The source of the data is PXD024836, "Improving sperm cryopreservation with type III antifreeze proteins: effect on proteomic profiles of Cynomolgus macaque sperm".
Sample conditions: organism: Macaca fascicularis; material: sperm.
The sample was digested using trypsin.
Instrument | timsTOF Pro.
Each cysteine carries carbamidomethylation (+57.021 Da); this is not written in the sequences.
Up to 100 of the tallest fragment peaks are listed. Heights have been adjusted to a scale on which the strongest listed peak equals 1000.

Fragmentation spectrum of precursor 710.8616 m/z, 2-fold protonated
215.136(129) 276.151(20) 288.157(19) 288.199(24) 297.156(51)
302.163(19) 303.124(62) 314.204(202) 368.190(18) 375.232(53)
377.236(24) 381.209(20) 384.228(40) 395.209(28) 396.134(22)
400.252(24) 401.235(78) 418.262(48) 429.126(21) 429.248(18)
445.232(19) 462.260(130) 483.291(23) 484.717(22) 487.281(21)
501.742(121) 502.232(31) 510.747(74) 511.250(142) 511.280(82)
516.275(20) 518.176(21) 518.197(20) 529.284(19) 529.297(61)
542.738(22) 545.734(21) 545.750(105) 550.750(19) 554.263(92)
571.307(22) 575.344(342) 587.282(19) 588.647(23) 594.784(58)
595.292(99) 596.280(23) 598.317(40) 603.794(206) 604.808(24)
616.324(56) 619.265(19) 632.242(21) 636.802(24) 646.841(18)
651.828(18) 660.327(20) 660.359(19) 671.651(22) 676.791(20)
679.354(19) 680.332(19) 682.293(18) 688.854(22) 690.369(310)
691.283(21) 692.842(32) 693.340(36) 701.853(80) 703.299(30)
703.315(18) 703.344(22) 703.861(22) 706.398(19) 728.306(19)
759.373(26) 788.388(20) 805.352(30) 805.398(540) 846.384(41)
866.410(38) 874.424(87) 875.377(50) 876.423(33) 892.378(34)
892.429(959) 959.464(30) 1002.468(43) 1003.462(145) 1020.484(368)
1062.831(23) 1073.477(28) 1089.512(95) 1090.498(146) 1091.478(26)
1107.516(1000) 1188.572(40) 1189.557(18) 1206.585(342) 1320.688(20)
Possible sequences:
1) TLVSQSN[Deamidated]DLSSLR (confidence 99%)
Mods: deamidation on N7
Molecular formula: C58H101N17O24
Calculated monoisotopic mass: 1419.7205 Da
Precursor mass error: -8.4 ppm
Bonds covered: 10 of 12
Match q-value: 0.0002
Precursor neutral mass: 1419.709 Da
Order not shown by the fragments: T1-L2, L12-R13
Fragment matches:
215.136	b2+
288.199	y2+
303.124	internal SQS
314.204	b3+
375.232	y3+
401.235	b4+
445.232	y4-NH3+
462.260	y4+
501.742	y9-H2O++
502.232	y9-NH3++
510.747	y9++
511.280	b5-H2O+
529.297	b5+
545.750	y10-NH3++
554.263	y10++
575.344	y5+
594.784	y11-H2O++
598.317	b6-H2O+
603.794	y11++
616.324	b6+
651.828	y12-NH3++
690.369	y6+
701.853	prec-H2O++
805.398	y7+
846.384	b8+
874.424	y8-H2O+
892.429	y8+
959.464	b9+
1002.468	y9-H2O+
1003.462	y9-NH3+
1020.484	y9+
1089.512	y10-H2O+
1090.498	y10-NH3+
1107.516	y10+
1188.572	y11-H2O+
1189.557	y11-NH3+
1206.585	y11+